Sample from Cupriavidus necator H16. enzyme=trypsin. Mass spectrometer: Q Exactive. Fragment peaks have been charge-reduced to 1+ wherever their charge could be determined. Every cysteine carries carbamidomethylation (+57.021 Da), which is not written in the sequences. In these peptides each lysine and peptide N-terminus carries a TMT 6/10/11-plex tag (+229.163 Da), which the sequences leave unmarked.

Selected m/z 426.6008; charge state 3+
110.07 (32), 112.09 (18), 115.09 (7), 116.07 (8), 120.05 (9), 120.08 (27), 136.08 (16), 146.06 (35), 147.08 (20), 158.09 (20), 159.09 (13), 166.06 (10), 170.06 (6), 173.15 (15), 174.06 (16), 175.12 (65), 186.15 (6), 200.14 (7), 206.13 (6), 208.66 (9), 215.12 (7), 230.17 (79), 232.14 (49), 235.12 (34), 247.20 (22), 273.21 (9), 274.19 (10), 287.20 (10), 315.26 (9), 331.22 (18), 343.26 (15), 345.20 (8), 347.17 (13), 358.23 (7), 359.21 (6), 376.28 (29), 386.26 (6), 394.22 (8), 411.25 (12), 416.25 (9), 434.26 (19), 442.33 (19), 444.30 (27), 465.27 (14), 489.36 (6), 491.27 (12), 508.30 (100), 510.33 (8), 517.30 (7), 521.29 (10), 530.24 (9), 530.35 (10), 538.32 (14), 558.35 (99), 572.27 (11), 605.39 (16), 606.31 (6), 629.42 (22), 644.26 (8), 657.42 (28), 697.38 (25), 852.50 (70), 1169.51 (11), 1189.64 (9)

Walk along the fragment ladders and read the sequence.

Precursor record: m/z 426.6008 | charge 3+ | neutral mass 1276.781 Da.

y-ion ladder, read starting at the C-terminus, from H2O plus a proton (19.018):
y1 175.12: +156.10 = R
y2 274.19: +99.07 = V
y3 411.25: +137.06 = H
y4 508.30: +97.05 = P
Spacing between the final y ion and MH+: 769.49 = an unassigned stretch

The b ions, taken from the N-terminus, build up from a proton (1.007):
b1 331.22: +330.21 = T with the terminal +229.16
b2 444.30: +113.08 = L/I
b3 558.35: +114.05 = N
b4 657.42: +99.07 = V

Across the two ladders, b 657.42 to the complement of y 508.30: 113.08 = L/I

The match is TINVLPHVR (calculated mass 1276.782 Da). Caveat: nothing in these steps tells L from I.

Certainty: 99%
Peak identities: immonium H (110.07), immonium R-NH3 (112.09), y1-NH3 (158.09), y1 (175.12), y3++ (206.13), cleaved tag (230.17), y2 (274.19), b1 (331.22), y3-NH3 (394.22), y3 (411.25), b2 (444.30), y4-NH3 (491.27), y4 (508.30), a3 (530.35), b3 (558.35), a4 (629.42), b4 (657.42)